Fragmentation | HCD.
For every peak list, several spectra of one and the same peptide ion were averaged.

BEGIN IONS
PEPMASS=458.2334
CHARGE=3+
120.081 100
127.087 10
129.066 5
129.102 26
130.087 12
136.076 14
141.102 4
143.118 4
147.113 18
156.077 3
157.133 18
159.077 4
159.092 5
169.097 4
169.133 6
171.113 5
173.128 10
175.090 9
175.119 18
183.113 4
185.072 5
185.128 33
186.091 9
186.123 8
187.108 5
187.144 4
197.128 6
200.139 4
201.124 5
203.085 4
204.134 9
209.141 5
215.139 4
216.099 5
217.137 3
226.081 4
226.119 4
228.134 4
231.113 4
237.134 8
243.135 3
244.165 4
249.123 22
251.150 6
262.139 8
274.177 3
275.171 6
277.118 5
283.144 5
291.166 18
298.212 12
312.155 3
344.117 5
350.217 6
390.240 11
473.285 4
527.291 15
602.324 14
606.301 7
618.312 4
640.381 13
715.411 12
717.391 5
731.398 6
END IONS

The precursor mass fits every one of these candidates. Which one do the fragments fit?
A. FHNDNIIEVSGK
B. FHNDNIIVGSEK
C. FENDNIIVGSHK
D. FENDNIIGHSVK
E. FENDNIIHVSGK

E
The number of matched b and y ions is 4 for A, 1 for B, 4 for C, 4 for D and 6 for E.

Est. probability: 0.99
Ion assignments:
imm F	120.081
y1-18	129.102
y1-17	130.087
y1	147.113
y2-18	186.123
y2-17	187.108
y2	204.134
a2	249.123
b2	277.118
y3	291.166
int NDN	344.117
int IHV	350.217
y5	527.291
y6	640.381